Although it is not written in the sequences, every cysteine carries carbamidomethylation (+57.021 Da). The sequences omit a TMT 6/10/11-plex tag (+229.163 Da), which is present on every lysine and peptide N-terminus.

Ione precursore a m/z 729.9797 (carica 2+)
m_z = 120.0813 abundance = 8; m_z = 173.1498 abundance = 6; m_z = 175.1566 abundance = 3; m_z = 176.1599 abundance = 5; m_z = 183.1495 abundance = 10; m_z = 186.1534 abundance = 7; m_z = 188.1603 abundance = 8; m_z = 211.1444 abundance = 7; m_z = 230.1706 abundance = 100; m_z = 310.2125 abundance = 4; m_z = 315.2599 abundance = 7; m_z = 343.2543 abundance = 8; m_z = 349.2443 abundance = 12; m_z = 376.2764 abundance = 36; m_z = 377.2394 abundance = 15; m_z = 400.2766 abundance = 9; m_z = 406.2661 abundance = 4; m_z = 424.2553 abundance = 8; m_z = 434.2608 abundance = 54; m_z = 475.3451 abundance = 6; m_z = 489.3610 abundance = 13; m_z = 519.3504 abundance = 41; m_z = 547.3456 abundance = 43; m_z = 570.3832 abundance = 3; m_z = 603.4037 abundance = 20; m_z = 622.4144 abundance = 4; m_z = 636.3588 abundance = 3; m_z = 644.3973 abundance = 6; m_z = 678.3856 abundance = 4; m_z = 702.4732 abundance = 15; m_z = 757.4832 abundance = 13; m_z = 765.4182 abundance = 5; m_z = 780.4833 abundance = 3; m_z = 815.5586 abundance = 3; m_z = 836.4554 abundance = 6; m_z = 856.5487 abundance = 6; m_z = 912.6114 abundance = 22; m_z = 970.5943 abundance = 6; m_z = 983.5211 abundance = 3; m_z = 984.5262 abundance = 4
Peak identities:
376.2764	y1 +K
489.3610	y2 +L
603.4037	y3 +N
702.4732	y4 +V
815.5586	y5 +I
912.6114	y6 +P
377.2394	b1 +F
434.2608	b2 +G
547.3456	b3 +L
644.3973	b4 +P
757.4832	b5 +I
856.5487	b6 +V
970.5943	b7 +N
349.2443	a1
406.2661	a2
519.3504	a3
183.1495	internal-LP-CO
211.1444	internal-LP
310.2125	internal-PIV
424.2553	internal-PIVN
120.0813	Imm-F
230.1706	tag ion
Peptide: FGLPIVNLK 99%
Modifications: only the fixed ones
Calculated mass: 1457.9376 Da
Explained intensity: 83%
Cleavages seen: 8 of 8
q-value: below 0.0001
From protein: Collagen alpha-1(XV) chain (Col15a1, O35206)
Residues: 1250-1258
Species: Mus musculus
Neutral mass: 1457.945 Da
Order taken from the database: none
Probably mixed in: LGFMSAFVK (2+, m/z 729.44): b2 400.2766, y2 475.3451, y3 622.4144, b4 678.3856, b5 765.4182, y5 780.4833, b6 836.4554, b7 983.5211

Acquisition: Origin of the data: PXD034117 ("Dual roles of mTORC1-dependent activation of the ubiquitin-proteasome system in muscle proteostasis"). This sample is of Mus musculus origin. Protein cleavage by trypsin. MS instrument: Q Exactive HF.